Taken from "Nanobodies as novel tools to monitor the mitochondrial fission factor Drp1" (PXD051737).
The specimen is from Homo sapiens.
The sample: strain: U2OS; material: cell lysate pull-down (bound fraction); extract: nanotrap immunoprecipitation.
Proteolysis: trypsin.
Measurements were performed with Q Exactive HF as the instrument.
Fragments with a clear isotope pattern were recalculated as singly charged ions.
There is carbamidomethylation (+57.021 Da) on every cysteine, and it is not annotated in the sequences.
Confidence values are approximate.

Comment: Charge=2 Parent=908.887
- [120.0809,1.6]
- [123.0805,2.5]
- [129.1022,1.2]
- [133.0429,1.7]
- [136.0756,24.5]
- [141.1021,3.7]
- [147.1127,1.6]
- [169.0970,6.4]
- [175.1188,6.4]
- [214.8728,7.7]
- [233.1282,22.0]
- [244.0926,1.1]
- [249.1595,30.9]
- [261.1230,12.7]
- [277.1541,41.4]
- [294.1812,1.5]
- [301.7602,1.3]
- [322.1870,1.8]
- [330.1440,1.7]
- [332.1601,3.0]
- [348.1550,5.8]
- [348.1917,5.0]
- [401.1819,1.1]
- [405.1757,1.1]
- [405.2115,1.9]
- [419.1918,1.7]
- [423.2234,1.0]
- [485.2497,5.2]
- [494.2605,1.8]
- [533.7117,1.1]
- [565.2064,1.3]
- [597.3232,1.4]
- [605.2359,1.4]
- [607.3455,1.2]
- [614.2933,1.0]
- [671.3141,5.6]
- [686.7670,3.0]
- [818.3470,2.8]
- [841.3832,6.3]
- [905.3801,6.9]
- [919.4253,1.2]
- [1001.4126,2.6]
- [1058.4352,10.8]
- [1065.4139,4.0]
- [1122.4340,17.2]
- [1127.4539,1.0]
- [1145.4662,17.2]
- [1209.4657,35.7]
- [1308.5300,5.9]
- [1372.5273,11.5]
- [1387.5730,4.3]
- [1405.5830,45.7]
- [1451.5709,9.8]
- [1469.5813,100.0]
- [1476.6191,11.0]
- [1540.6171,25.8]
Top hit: YLAPYSGCSM[Oxidation]GEYFR (secure, 99%)
Modified residues: oxidation on M10
Theoretical neutral mass: 1815.7596 Da
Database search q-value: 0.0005
Source protein: ATP synthase F(1) complex subunit alpha, mitochondrial (ATP5F1A, P25705)
Order not fixed by the main ion series: Y1-L2
Ions assigned:
120.0809 imm. F
133.0429 imm. C(cam)
136.0756 imm. Y
141.1021 internal AP-CO
169.0970 internal AP
175.1188 y1
233.1282 internal PY-CO
249.1595 a2
261.1230 internal PY
277.1541 b2
322.1870 y2
330.1440 internal PYS-H2O
332.1601 internal APY
348.1550 internal PYS
348.1917 b3
405.1757 internal PYSG
419.1918 internal APYS
485.2497 y3
565.2064 internal PYSGC
605.2359 y10^2
614.2933 y4
671.3141 y5
686.7670 y11^2
818.3470 y6
841.3832 y7-CH4SO
905.3801 y7
1001.4126 y8-CH4SO
1058.4352 y9-CH4SO
1065.4139 y8
1122.4340 y9
1145.4662 y10-CH4SO
1209.4657 y10
1308.5300 y11-CH4SO
1372.5273 y11
1405.5830 y12-CH4SO
1451.5709 y12-H2O
1469.5813 y12
1476.6191 y13-CH4SO
1540.6171 y13